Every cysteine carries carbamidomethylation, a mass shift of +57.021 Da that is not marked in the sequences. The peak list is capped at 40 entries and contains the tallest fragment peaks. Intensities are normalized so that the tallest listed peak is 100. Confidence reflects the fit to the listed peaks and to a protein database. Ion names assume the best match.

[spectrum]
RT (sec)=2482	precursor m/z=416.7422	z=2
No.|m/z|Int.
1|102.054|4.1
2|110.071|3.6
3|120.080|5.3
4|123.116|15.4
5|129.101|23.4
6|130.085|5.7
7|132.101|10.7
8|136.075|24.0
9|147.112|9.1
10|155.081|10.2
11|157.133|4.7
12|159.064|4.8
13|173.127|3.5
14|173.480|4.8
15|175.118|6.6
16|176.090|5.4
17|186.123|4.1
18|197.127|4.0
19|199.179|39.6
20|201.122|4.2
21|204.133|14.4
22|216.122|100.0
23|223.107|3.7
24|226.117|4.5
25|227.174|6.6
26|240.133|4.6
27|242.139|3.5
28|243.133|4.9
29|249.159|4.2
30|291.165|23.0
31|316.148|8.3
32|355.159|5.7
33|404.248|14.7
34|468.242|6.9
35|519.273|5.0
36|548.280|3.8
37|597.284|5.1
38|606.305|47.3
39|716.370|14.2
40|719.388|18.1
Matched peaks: 606.305 = y6 | 199.179 = a2 | 129.101 = y1-18 | 291.165 = y3 | 719.388 = y7 | 404.248 = y4 | 204.133 = y2 | 147.112 = y1 | 316.148 = internal LSD | 227.174 = b2 | 130.085 = y1-17 | 519.273 = y5 | 186.123 = y2-18
Best candidate: LLSDLSGK - 0.99
Elemental formula: C36H65N9O13
Cleavages seen: 7 of 7
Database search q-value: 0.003
Neutral mass: 831.470 Da

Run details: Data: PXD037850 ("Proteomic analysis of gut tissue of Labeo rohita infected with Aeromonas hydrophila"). Organism(s): Labeo rohita. Conditions of this sample: material: intestine tissue; treatment: vehicle (PBS injection); time: 48 hours post infection. Digestion was done with trypsin. Acquired on Orbitrap Fusion with HCD.